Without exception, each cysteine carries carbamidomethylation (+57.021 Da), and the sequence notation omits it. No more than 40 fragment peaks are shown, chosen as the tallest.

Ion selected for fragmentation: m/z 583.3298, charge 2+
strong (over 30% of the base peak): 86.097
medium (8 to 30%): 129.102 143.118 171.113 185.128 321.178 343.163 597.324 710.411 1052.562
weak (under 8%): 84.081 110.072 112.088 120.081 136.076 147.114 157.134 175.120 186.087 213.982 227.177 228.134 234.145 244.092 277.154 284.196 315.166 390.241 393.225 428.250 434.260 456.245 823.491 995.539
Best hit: LGGDIIYISSK - 99%
Precursor error: +5.1 ppm
Bond coverage: 10 of 10
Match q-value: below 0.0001
Neutral mass: 1164.645 Da
Assignments:
m/z 86.097: L/I immonium
m/z 321.178: y3
m/z 171.113: b2
m/z 343.163: b4
m/z 1052.562: y10
m/z 597.324: y5
m/z 143.118: a2
m/z 710.411: y6
m/z 129.102: y1-H2O
m/z 995.539: y9
m/z 428.250: a5
m/z 434.260: y4
m/z 234.145: y2
m/z 147.114: y1
m/z 228.134: b3
m/z 84.081: K-NH3 immonium
m/z 390.241: int(IIY)
m/z 227.177: int(II)
m/z 823.491: y7
m/z 456.245: b5
m/z 315.166: a4
m/z 136.076: Y immonium
m/z 277.154: int(IY)

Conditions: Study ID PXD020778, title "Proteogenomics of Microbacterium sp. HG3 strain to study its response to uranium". The material is from Microbacterium sp. Sample details: strain: HG3. Proteins were digested with trypsin. Acquisition instrument: Q Exactive HF.